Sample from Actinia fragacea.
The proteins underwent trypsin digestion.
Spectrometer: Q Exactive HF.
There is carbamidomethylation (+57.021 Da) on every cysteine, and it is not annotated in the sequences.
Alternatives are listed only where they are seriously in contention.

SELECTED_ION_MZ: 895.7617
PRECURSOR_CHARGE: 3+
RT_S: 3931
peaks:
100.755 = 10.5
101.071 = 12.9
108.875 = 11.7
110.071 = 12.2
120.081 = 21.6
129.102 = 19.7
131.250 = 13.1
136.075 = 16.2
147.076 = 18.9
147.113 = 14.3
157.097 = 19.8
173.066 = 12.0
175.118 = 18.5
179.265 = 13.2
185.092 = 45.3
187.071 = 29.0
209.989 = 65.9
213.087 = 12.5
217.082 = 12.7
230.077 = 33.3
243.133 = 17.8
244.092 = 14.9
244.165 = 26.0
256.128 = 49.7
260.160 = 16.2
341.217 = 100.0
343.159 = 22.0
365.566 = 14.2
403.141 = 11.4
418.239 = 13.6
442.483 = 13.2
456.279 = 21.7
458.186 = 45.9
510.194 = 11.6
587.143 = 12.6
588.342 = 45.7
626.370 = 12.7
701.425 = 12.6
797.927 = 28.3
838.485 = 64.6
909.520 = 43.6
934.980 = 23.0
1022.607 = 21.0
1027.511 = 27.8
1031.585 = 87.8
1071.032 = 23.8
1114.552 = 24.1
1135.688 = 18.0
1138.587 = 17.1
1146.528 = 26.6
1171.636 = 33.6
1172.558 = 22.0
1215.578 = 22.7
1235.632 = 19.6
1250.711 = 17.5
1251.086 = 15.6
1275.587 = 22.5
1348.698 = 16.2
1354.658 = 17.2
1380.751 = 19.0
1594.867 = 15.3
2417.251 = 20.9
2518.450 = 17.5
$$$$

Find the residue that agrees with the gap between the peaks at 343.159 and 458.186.
Observed 115.027, residue mass 115.027, matched to aspartate (D).

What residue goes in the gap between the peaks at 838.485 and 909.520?
That is a gap of 71.035, so it matches alanine (A) (residue mass 71.037).

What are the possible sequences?
SPASDSSGECISQEDLLAHLGLGSVR
Confidence: very strong, 99%

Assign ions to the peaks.
101.071 immonium Q
110.071 immonium H
157.097 a2
175.118 y1
185.092 b2
256.128 b3
341.217 int LGLG
343.159 b4
418.239 y4
458.186 b5
588.342 y6
701.425 y7
797.927 y15^2
838.485 y8
909.520 y9
1022.607 y10
1027.511 y19^2
1071.032 y20^2
1114.552 y21^2
1135.688 y11
1215.578 y23^2
1250.711 y12
1251.086 y24^2